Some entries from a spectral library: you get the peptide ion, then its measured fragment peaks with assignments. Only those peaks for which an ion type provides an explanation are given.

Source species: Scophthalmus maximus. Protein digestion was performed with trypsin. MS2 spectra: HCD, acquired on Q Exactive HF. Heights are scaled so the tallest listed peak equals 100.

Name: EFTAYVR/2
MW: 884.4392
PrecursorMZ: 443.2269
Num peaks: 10
120.081 34 immonium F
136.076 11 immonium Y
175.119 32 y1
249.123 51 a2
259.108 14 b2-H2O
274.187 33 y2
360.156 22 b3-H2O
437.251 86 y3
508.288 58 y4
609.336 100 y5
Match probability: 98%

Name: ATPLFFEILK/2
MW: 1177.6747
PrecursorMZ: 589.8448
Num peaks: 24
120.081 57 immonium F
129.102 23 y1-H2O
130.086 9 y1-NH3
145.097 35 a2
147.113 21 y1
173.092 25 b2
183.149 71 int. PL-CO
211.144 43 int. PL
215.139 11 int. EI-CO
242.151 8 a3
243.136 7 int. EI
260.198 22 y2
267.151 11 int. FF-CO
295.146 11 int. FF
390.204 9 int. FEI
408.226 6 int. LFF
502.329 7 y4
503.802 74 y8 2+
581.337 7 precursor-NH3 2+
634.326 19 int. PLFFE
649.392 19 y5
796.461 100 y6
909.543 45 y7
1006.600 42 y8
Match probability: 99%

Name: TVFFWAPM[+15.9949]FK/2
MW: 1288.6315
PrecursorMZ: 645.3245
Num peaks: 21
120.081 92 immonium F
129.102 16 y1-H2O
147.113 11 y1
159.092 16 immonium W
173.128 100 a2
201.123 63 b2
245.096 5 int. PM[+15.9949]
267.150 29 int. FF-CO
294.183 5 y2
295.143 11 int. FF
348.192 15 b3
474.274 19 y4-CH4SO
481.223 6 int. FFW
538.267 60 y4
609.306 28 y5
731.389 14 y6-CH4SO
752.389 5 b6
795.386 46 y6
942.463 20 y7
1025.520 16 y8-CH4SO
1089.516 25 y8
Match probability: 99%